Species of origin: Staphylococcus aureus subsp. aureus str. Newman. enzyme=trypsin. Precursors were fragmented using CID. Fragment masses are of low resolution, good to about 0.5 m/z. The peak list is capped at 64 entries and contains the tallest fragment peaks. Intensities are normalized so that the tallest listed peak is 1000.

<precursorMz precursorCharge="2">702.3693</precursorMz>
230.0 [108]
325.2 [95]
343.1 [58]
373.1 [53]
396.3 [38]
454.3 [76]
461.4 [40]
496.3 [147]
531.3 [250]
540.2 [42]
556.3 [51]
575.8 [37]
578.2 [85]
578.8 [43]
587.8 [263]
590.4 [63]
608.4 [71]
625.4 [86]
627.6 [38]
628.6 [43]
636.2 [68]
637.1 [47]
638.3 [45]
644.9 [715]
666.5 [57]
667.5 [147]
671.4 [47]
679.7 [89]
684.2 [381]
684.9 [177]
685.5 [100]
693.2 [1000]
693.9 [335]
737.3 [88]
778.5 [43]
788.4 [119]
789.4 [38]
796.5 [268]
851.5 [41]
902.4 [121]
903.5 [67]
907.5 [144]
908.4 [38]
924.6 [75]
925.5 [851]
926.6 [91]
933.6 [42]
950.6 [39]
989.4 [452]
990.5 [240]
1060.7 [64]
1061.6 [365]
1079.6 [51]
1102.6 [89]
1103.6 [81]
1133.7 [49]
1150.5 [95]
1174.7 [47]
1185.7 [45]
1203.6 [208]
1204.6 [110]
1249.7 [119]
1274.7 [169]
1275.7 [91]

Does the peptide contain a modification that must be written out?
Yes, specifically a heavy SILAC label on K4 and a heavy SILAC label on K12.

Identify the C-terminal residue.
K, that is, lysine.

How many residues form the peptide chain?
A total of 12 residues.

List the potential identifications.
DNLK(+8)EENVEAVK(+8) (confident)

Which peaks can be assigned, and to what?
* 230.0 = b2+
* 325.2 = y3+
* 343.1 = b3+
* 454.3 = y4+
* 461.4 = b4-H2O+
* 531.3 = y9++ or b9-H2O++
* 578.8 = y10-H2O++
* 587.8 = y10++
* 590.4 = b5-H2O+
* 608.4 = b5+
* 625.4 = b11++
* 644.9 = y11++
* 667.5 = y6+
* 693.2 = prec-H2O++
* 737.3 = b6+
* 778.5 = y7-H2O+
* 796.5 = y7+
* 851.5 = b7+
* 907.5 = y8-H2O+
* 925.5 = y8+
* 926.6 = y8+ iso1
* 950.6 = b8+
* 1061.6 = y9+
* 1079.6 = b9+
* 1133.7 = b10-NH3+
* 1150.5 = b10+
* 1174.7 = y10+
* 1249.7 = b11+